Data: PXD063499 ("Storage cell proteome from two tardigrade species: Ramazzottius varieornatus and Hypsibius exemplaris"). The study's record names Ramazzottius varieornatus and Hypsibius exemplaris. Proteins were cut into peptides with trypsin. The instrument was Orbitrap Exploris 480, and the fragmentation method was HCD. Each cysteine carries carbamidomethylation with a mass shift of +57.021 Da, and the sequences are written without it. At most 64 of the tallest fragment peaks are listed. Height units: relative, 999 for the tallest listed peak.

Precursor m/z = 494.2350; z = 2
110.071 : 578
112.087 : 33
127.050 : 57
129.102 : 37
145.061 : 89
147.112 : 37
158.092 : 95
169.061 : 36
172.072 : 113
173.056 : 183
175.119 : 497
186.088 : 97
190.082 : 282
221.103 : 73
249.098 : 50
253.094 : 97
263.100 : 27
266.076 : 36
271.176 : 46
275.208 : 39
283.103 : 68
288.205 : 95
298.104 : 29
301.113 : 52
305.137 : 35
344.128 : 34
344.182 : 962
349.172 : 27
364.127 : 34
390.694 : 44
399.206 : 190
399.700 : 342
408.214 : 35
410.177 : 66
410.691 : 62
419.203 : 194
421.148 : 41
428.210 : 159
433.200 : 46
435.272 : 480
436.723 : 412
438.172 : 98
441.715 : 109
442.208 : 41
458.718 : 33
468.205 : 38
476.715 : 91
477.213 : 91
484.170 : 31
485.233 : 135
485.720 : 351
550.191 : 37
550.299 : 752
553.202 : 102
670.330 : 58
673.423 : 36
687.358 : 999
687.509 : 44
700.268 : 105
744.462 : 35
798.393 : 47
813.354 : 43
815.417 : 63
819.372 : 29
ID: DGQHDFIR (99%)
Calculated monoisotopic mass: 986.4570 Da
Explained intensity: 79%
Cleavages seen: 7 of 7
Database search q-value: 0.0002
Organism: Ramazzottius varieornatus
Observed mass: 986.455 Da
Marked peaks: 110.07 imm(H); 112.09 imm(R-NH3); 145.06 a2; 158.09 y1-NH3; 173.06 b2; 175.12 y1; 186.09 internal GQ; 253.09 internal HD; 271.18 y2-NH3; 283.10 b3-H2O; 288.21 y2; 301.11 b3; 344.18 y5++; 399.21 y6-H2O++; 399.70 y6-NH3++; 408.21 y6++; 410.18 a4; 421.15 b4-NH3; 428.21 y7-NH3++; 435.27 y3; 436.72 y7++; 438.17 b4; 485.23 precursor-H2O++; 485.72 precursor-NH3++; 550.30 y4; 553.20 b5; 670.33 y5-NH3; 687.36 y5; 700.27 b6; 798.39 y6-NH3; 813.35 b7; 815.42 y6